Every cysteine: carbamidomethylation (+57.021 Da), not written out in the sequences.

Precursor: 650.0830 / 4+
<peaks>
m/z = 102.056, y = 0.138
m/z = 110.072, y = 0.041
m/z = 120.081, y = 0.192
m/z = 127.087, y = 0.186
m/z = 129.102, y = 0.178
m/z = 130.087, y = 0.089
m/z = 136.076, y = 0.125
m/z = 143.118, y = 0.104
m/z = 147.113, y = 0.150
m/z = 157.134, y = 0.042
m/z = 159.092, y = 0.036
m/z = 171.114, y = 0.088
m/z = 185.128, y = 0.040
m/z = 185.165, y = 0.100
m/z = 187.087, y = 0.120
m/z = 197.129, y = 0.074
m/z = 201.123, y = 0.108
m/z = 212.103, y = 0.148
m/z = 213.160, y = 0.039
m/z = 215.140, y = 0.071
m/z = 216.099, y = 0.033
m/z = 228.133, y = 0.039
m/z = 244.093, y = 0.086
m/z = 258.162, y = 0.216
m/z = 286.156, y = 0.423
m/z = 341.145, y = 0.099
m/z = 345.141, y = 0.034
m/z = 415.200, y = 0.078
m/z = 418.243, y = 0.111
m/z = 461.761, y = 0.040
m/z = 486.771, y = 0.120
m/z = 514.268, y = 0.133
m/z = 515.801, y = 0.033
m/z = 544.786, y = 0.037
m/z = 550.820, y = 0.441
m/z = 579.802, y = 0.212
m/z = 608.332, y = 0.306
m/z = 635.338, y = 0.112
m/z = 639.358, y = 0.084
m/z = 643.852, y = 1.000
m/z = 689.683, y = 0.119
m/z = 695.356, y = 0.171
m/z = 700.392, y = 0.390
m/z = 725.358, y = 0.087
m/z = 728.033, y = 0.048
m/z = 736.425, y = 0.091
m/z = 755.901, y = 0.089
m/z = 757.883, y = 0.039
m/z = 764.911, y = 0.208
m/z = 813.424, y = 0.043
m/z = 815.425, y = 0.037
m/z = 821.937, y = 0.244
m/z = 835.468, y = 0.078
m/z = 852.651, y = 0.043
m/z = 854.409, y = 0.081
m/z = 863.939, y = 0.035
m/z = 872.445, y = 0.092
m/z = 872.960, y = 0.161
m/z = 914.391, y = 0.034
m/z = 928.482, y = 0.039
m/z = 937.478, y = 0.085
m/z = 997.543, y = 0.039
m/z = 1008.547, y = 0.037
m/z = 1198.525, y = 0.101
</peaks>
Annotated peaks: y11++ 643.85, y9++ 550.82, b2 286.16, y12++ 700.39, y10++ 608.33, y14++ 821.94, a2 258.16, y13++ 764.91, y1-H2O 129.10, y18+++ 695.36, y1 147.11, internal PN 212.10, imm. E 102.06, b4 514.27, y11-NH3++ 635.34, b10 1198.53, internal PNE 341.15, y13-H2O++ 755.90, y1-NH3 130.09, b6 725.36, internal NE 244.09, b7 854.41, internal WLD 415.20, y14-NH3++ 813.42, internal IA-CO 157.13, internal IA 185.13, imm. W 159.09, y15-NH3++ 863.94, internal NET 345.14, internal TN 216.10
Peptide matches:
1) VWLDPNETNEIAN(+0.98)ANSRQQIRK, highly likely, 90%
Mods: deamidation on N13 | Elemental formula: C110H177N35O38 | Theoretical neutral mass: 2596.2994 Da | Error: +1.4 ppm | Bond coverage: 11 of 21 | Observed mass: 2596.303 Da | Residues whose order the peaks leave open: V1-W2, L3-D4, P5-N6, A14-R21

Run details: Sample source (organism): Homo sapiens. enzyme=trypsin. Acquired with HCD fragmentation.